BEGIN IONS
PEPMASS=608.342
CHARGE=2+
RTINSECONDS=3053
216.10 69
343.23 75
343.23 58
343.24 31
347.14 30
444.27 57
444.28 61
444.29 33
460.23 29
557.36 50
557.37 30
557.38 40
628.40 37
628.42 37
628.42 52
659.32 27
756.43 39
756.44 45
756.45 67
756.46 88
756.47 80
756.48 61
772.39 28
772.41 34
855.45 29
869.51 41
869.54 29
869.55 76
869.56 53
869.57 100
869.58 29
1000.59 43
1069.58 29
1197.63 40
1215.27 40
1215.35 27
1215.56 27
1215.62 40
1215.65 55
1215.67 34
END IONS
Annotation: y3 (343.23), b4 (347.14), y4 (444.28), y5 (557.37), y6 (628.40), b7 (659.32), y7 (756.46), b8 (772.41), b9-H2O (855.45), y8 (869.55), y9 (1000.59), b11 (1069.58)
Interpretation: GASMLQALTPVK (confident)
Intensity explained: 29%
Backbone bonds with an ion: 8 of 11
Measured neutral mass: 1214.669 Da
Stretches of unproven order: G1-S3, P10-V11

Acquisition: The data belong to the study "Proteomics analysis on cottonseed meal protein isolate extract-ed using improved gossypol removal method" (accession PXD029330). The biological material was derived from Gossypium hirsutum. The protein sample was treated with trypsin for digestion. MS instrument: TripleTOF 6600.